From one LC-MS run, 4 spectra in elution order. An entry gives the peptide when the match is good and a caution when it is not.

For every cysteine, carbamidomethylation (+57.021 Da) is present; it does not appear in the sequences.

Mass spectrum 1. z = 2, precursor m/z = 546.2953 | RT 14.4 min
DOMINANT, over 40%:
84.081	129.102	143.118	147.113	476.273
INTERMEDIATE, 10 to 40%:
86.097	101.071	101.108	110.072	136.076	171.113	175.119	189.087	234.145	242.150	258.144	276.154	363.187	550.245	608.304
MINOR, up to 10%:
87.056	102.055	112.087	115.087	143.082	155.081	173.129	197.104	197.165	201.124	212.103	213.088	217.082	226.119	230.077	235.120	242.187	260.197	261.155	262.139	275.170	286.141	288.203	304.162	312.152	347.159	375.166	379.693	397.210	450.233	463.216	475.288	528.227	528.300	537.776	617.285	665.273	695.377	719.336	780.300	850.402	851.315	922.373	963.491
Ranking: no peptide assigned

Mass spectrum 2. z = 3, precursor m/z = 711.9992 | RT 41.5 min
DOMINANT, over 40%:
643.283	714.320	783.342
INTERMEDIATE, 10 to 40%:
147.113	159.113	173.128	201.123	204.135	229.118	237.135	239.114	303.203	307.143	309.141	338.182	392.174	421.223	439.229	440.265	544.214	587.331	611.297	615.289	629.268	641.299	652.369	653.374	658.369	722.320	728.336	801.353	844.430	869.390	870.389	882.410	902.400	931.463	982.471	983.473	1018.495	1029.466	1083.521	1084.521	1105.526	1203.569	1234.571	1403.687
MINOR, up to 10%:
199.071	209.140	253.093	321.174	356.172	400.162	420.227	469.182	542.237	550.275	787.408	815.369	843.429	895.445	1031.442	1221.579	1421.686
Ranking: no reliable match

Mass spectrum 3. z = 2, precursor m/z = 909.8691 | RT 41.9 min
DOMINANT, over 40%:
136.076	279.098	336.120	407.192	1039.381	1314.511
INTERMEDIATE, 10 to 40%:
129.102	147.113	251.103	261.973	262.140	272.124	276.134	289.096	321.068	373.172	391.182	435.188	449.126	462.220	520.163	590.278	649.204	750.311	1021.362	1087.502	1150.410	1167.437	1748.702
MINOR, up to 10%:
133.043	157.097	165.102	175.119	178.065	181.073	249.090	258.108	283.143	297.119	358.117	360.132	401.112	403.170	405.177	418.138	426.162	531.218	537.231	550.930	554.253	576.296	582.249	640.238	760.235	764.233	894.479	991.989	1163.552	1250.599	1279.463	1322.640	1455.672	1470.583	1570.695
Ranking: unknown

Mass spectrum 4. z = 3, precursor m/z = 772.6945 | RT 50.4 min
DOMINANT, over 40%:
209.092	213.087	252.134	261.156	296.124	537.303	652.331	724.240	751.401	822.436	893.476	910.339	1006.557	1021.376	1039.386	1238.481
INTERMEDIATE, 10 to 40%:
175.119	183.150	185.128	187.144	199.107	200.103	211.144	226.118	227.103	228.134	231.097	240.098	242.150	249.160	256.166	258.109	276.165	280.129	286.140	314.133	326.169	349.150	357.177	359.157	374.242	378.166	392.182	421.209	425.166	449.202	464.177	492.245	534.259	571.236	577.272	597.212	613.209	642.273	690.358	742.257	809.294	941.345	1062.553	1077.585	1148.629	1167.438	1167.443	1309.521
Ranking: not identified

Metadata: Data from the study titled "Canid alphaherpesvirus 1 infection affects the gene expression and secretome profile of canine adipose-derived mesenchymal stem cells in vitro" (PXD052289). The biological material was derived from Canis lupus familiaris. The sample: material: secretome (conditioned medium) of adipose-derived mesenchymal stem cells; medium: DMEM low glucose. Digested with trypsin. MS used: Q Exactive Plus.